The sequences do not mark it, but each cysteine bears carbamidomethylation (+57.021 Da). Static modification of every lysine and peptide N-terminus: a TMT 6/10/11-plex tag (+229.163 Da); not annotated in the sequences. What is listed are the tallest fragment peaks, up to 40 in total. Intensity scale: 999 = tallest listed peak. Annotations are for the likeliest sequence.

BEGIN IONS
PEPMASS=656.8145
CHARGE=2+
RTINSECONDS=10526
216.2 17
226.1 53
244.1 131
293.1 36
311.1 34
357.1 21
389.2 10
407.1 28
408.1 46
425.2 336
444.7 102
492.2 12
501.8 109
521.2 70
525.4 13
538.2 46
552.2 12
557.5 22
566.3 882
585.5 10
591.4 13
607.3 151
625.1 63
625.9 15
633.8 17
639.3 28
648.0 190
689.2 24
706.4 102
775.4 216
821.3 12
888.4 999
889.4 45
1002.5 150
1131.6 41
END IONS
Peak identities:
b6: 888.4
y3: 425.2
b5: 775.4
parent-18^2: 648.0
b3: 607.3
b7: 1002.5
y6: 706.4
y4-17: 521.2
y3-17: 408.1
y4: 538.2
b6 isotope: 889.4
b8: 1131.6
y2-18: 293.1
y2: 311.1
y3-18: 407.1
y6-17: 689.2
Candidate sequences:
1) DFDPAINEY | 0.99
PTMs: only the fixed ones | Mass error: -3.2 ppm | Share of listed intensity explained: 62% | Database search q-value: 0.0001 | Taxon: Rattus norvegicus | Measured neutral mass: 1311.614 Da | Residues the ladder does not order: D1-D3, P4-A5

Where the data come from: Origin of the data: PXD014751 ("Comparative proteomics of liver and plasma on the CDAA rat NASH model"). The sample originates from Rattus norvegicus. Recorded for this sample: strain: Han Wistar (RjHan:WI); time: 12 weeks on diet; diet: CDAA and CSAA animals mixed in one TMT plex. Digestion of the proteins employed trypsin. Mass spectrometer Orbitrap Fusion Lumos, fragmentation CID. Fragment masses are of low resolution, good to about 0.5 m/z.